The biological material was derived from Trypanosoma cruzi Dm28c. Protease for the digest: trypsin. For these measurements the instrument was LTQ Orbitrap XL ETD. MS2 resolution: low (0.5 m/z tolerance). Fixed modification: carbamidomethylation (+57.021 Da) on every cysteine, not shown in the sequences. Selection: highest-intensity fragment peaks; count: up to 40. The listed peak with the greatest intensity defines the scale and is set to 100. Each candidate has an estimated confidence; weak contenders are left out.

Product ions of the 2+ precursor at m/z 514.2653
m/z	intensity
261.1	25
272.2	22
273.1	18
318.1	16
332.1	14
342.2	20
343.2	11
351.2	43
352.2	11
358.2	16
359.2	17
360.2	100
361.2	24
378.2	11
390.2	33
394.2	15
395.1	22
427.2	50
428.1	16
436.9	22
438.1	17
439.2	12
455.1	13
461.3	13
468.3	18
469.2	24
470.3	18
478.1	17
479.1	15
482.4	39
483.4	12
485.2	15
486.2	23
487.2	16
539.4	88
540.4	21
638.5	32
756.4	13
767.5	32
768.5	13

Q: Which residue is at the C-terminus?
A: R, arginine.

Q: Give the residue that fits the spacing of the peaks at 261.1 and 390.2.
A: Measured gap 129.1 versus residue mass 129.0: a match to glutamate (E).

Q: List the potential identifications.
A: MEEVGPIPR (99%)

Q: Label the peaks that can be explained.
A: 261.1: b2, 272.2: y2, 390.2: b3, 461.3: a4, 482.4: y4, 483.4: y4 iso1, 539.4: y5, 540.4: y5 iso1, 638.5: y6, 756.4: b7, 767.5: y7, 768.5: y7 iso1

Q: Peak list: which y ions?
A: y2, y4, y5, y6 and y7.

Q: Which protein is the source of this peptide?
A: Putative retrotransposon hot spot (RHS) protein (C4B63_354g14, A0A2V2UIA2), residues 254 to 262 (shared; other genes: 1).